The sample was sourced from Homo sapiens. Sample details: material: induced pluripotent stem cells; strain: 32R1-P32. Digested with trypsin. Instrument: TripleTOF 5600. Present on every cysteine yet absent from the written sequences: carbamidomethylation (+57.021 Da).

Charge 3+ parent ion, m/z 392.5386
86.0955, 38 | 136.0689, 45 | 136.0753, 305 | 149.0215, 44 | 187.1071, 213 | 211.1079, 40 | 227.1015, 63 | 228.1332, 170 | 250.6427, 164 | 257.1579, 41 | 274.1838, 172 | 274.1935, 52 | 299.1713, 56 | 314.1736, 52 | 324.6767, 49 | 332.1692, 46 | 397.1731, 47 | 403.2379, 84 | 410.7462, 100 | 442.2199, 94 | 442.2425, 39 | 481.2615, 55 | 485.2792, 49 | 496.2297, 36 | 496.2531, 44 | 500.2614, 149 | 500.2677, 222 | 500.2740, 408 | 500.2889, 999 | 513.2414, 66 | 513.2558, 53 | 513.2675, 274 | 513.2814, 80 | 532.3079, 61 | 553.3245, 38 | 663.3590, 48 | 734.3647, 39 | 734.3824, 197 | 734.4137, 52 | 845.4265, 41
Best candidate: DVVQAYPEVR
Reliability: very strong, 99%
PTMs: none
Elemental formula: C52H82N14O17
Calculated monoisotopic mass: 1174.5982 Da
From protein: ATP-dependent RNA helicase A (DHX9, Q08211)
Species: Homo sapiens
Observed mass: 1174.594 Da
Order not shown by the fragments: D1-V2, V9-R10
Ion assignments:
* 136.0753 = imm(Y)
* 187.1071 = a2
* 250.6427 = y4²⁺
* 257.1579 = y2-NH3
* 274.1838 = y2
* 299.1713 = int. VQA
* 314.1736 = b3
* 403.2379 = y3
* 481.2615 = y8²⁺
* 500.2889 = y4
* 513.2675 = b5
* 663.3590 = y5
* 734.3824 = y6
* 845.4265 = y7-NH3